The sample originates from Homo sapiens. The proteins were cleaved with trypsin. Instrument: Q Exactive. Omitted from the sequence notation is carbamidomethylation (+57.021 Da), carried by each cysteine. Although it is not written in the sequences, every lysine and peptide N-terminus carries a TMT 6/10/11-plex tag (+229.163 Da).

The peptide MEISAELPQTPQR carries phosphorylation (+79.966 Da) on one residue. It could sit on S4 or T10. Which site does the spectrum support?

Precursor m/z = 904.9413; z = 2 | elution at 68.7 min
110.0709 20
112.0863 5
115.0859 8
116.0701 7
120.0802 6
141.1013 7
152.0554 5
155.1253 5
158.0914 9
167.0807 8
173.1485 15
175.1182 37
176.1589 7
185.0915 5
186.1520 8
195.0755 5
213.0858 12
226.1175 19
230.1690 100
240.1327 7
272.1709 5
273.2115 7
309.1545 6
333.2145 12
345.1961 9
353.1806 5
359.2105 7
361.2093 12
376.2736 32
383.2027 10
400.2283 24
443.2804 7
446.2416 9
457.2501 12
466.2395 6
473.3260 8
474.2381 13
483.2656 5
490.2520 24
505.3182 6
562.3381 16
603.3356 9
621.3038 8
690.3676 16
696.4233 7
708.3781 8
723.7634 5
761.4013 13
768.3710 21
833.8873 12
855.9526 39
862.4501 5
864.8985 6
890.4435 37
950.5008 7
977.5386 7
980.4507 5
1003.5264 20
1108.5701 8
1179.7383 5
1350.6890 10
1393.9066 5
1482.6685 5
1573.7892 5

The ion evidence from b4 at 690.3676, b6 at 890.4435 and b7 at 1003.5264 matches a modified T10 and not a modification on S4. The peptide is MEISAELPQT(ph)PQR; the site is T10.

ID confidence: 0.99
Fragment assignments:
230.17	intact tag
855.95	precursor-H3PO4++
890.44	b6
175.12	y1
490.25	b2
400.23	y3
1003.53	b7
690.37	b4
761.40	b5
361.21	b1
333.21	a1
383.20	y3-NH3
1350.69	y12-H3PO4
603.34	b3
158.09	y1-NH3
708.38	y6-H3PO4
1108.57	y10-H3PO4
950.50	y8-H3PO4
112.09	R-NH3 immonium
862.45	a6
483.27	y4-H3PO4